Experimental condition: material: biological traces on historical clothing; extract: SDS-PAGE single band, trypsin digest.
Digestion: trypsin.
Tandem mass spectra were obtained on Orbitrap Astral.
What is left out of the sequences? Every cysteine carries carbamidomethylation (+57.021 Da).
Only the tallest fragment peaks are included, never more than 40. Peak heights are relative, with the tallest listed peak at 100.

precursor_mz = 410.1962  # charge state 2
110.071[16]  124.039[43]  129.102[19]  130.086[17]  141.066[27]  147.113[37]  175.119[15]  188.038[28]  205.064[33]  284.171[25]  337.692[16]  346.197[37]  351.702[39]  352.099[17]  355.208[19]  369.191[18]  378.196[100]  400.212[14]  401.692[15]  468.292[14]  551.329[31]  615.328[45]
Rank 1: GM[Oxidation]M[Oxidation]LAHK
Assignment confidence: 0.99
Share of listed intensity explained: 64%
Backbone bonds with an ion: 5 of 6
Neutral mass: 818.378 Da
Order not shown by the fragments: G1-M2
Assignments:
- Imm-H, 110.071
- y1-H2O, 129.102
- y1-NH3, 130.086
- b2-CH4SO, 141.066
- y1, 147.113
- b2, 205.064
- y2, 284.171
- b3, 352.099
- y3, 355.208
- p-CH4SO(2+), 378.196
- y4, 468.292
- y5-CH4SO, 551.329
- y5, 615.328